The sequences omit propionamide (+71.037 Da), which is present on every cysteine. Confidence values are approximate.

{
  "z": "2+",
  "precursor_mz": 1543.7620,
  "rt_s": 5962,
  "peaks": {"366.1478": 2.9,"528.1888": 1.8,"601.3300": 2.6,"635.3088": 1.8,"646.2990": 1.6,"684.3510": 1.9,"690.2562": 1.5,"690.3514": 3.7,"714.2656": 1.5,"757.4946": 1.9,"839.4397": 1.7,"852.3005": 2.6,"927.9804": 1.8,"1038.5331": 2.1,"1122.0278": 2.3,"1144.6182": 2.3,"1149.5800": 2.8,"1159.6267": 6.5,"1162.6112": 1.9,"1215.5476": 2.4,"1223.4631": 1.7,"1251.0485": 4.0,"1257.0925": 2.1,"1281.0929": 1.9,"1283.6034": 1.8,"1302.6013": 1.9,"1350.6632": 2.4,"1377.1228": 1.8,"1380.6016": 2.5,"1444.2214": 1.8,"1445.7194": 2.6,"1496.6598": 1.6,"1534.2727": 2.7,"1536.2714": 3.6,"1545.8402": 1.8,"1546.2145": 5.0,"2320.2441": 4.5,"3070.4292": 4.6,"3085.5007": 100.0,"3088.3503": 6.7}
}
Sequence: LITWYNPLSAPELELDQAGENSVANWR (60%)
Measured neutral mass: 3085.509 Da
What each peak is: 1159.6267 b10

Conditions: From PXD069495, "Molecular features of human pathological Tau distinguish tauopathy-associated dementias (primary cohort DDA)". Species of origin: Homo sapiens. The sample: material: cerebral cortex; clinical group: chronic traumatic encephalopathy; extract: sarkosyl-insoluble fraction. The sample was digested using trypsin. MS used: timsTOF Pro.